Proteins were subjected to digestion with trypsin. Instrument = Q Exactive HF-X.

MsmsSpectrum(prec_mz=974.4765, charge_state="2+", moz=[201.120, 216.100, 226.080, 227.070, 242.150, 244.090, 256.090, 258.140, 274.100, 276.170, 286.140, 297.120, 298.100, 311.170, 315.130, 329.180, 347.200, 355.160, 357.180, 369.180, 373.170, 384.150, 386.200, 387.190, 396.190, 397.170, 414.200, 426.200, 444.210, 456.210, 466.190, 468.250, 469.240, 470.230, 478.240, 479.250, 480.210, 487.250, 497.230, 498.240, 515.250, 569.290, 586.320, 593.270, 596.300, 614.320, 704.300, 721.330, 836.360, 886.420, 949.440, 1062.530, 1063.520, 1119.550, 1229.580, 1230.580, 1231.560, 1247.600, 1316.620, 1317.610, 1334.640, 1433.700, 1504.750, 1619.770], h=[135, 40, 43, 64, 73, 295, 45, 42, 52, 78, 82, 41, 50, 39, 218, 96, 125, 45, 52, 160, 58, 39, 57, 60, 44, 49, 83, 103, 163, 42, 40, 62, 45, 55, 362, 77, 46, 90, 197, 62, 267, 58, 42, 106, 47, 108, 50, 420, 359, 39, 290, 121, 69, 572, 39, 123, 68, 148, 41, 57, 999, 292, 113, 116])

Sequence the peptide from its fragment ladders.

The precursor m/z of 974.4765 at charge 2+ translates to a neutral mass of 1946.938 Da.

y-ion series, C-terminus onward, starting at 19.018 (water plus a proton):
y2 276.170: +257.152 = a mass that would fit E + K, or R + T
y3 347.200: +71.030 = A
y4 478.240: +131.040 = M
y5 593.270: +115.030 = D
y6 721.330: +128.060 = Q
y7 836.360: +115.030 = D
y8 949.440: +113.080 = L/I
y9 1062.530: +113.090 = L/I
y10 1119.550: +57.020 = G
y11 1247.600: +128.050 = Q
y12 1334.640: +87.040 = S
y13 1433.700: +99.060 = V
y14 1504.750: +71.050 = A
y15 1619.770: +115.020 = D
Going from the last y ion to the whole peptide (MH+): 328.18 = a stretch of undetermined residues

b series (read from the N-terminus; start 1.007, a proton):
b2 201.120: +200.113 = a mass that would fit L/I + S, or T + V
b3 329.180: +128.060 = Q
b4 444.210: +115.030 = D
b5 515.250: +71.040 = A
b6 614.320: +99.070 = V
b? 886.420: +272.100 = a stretch of undetermined residues

These singly charged ions give only part of the sequence: <gap 200.113>QDAVSQGLLDQDMA<gap 257.152>. Mass does not tell L from I, so L stands for either.

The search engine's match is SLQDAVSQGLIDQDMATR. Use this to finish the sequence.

SL weighs 200.116, for the gap of 200.113.
TR weighs 257.149, for the gap of 257.152.
Calculated mass 1946.937 Da; observed 1946.938 Da.

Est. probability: 99%
Ions assigned: b2+ at 201.120; int. SQ at 216.100; int. LQ at 242.150; y2+ at 276.170; int. DAV at 286.140; b3-H2O+ at 311.170; int. QDA at 315.130; b3+ at 329.180; y3+ at 347.200; int. LQD at 357.180; int. DAVS at 373.170; int. QDAV at 414.200; b4-H2O+ at 426.200; b4+ at 444.210; y4+ at 478.240; a5+ at 487.250; b5-H2O+ at 497.230; b5+ at 515.250; a6+ at 586.320; y5+ at 593.270; b6-H2O+ at 596.300; b6+ at 614.320; y6-NH3+ at 704.300; y6+ at 721.330; y7+ at 836.360; b9+ at 886.420; y8+ at 949.440; y9+ at 1062.530; y10+ at 1119.550; y11-H2O+ at 1229.580; y11-NH3+ at 1230.580; y11+ at 1247.600; y12-H2O+ at 1316.620; y12-NH3+ at 1317.610; y12+ at 1334.640; y13+ at 1433.700; y14+ at 1504.750; y15+ at 1619.770